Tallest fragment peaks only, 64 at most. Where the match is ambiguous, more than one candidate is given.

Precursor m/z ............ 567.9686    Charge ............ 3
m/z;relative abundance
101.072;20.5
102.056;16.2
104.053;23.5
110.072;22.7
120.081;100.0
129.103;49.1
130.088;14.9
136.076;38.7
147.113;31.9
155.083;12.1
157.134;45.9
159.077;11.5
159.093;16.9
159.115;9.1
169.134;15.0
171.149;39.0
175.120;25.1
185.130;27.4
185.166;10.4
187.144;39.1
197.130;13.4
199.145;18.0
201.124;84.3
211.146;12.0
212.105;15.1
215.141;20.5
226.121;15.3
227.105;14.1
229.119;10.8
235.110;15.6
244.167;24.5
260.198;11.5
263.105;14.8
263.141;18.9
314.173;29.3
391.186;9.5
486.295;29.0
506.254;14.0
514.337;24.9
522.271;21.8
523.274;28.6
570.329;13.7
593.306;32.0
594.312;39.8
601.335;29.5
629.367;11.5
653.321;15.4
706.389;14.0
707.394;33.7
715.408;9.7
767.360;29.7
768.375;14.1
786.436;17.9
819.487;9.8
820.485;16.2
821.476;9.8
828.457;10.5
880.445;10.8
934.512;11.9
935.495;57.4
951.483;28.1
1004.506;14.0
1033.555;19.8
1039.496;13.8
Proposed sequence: TIQNLQSMAQTPELK (confidence 99%)
Mods: none
Monoisotopic mass: 1700.8767 Da
Precursor error: +4.3 ppm
Matched intensity: 22%
Backbone bonds with an ion: 8 of 14
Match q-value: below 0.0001
From protein: Oligoribonuclease, mitochondrial (REX2, P54964)
Location: 34-48
Protein's organism: Saccharomyces cerevisiae
Order not shown by the fragments: T1-I2, Q3-L5, S7-M8, Q10-T11, P12-E13
Fragment assignments: imm(Q) at 101.072, imm(E) at 102.056, imm(M) at 104.053, y1-H2O+ at 129.103, y1-NH3+ at 130.088, y1+ at 147.113, a2+ at 187.144, b2-H2O+ at 197.130, b2+ at 215.141, y2+ at 260.198, y4+ at 486.295, b5+ at 570.329, y6+ at 715.408, y7+ at 786.436, y9+ at 1004.506

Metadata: The sample was obtained from Saccharomyces cerevisiae. The sample: material: mitochondria; genotype: wild type; method: Orbitrap Exploris 480, DDA positive mode. The proteins were cleaved with trypsin. Fragment ions were generated by HCD.